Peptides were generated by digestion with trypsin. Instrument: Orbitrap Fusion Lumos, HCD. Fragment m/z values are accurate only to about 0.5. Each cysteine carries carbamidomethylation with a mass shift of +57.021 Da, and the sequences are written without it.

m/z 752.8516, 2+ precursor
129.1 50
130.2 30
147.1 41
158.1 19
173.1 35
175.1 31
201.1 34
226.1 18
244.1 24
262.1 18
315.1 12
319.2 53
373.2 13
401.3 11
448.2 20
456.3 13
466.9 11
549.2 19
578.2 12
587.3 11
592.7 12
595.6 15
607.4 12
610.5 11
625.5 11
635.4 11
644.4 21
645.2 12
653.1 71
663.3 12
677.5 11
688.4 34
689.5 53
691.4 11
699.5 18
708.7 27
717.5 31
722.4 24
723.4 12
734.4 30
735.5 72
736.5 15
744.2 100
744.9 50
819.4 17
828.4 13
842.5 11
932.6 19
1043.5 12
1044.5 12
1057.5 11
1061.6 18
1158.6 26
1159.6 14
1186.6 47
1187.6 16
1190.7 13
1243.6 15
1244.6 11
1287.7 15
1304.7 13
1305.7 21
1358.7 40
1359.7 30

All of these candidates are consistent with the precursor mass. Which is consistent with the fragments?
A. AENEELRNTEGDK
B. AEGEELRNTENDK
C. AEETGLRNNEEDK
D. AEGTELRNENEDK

A fits best. How many b and y ions match? 22 for A, 8 for B, 8 for C and 8 for D.

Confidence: 0.99
Interpreted peaks: 147.1 = y1 | 262.1 = y2 | 319.2 = y3 | 448.2 = y4 | 549.2 = y5 | 663.3 = y6 | 819.4 = y7 | 932.6 = y8 | 466.9 = y8(2+) | 1061.6 = y9 | 1190.7 = y10 | 1304.7 = y11 | 653.1 = y11(2+) | 717.5 = y12(2+) | 201.1 = b2 | 315.1 = b3 | 842.5 = b7 | 1057.5 = b9 | 1186.6 = b10 | 1243.6 = b11 | 1358.7 = b12 | 129.1 = y1-H2O | 244.1 = y2-H2O | 1043.5 = y9-H2O | 1287.7 = y11-NH3 | 173.1 = a2 | 1158.6 = a10 | 744.2 = p-H2O(2+) | 1187.6 = b10 isotope | 1244.6 = b11 isotope | 1359.7 = b12 isotope